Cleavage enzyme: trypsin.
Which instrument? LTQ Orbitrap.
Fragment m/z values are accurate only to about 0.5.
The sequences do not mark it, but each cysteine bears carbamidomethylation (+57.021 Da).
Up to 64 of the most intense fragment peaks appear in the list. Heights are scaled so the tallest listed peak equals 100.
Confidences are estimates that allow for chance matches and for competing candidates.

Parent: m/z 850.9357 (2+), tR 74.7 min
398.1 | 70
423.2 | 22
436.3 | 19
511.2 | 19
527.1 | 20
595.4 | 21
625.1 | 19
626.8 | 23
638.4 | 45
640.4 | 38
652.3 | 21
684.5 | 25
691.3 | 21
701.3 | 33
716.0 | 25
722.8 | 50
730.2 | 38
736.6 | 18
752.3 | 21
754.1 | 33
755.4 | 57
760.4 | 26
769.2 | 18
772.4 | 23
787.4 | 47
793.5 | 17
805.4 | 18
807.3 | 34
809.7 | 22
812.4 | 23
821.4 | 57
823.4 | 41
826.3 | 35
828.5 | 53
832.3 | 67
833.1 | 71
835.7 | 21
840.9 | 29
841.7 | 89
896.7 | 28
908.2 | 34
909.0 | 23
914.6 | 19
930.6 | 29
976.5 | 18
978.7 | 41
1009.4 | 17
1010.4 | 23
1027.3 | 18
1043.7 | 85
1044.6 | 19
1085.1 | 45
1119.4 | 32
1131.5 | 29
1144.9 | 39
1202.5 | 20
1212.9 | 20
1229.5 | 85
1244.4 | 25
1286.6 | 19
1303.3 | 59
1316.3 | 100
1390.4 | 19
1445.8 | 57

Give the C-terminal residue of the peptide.
K, lysine.

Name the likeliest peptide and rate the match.
ALAESWNAAFLESSAK[Label:13C(6)], confident

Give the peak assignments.
ion	m/z
y12	1316.3
precursor-H2O 2+	841.7
y11	1229.5
y10	1043.7
y4	398.1
y13	1445.8
y7	787.4
y6	640.4
b7	772.4
y5	527.1
y10 iso1	1044.6
b9	914.6
b12-NH3	1286.6

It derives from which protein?
GTP-binding protein Rheb (Rheb, Q921J2), residues 136 to 151.

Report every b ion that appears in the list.
b7 and b9.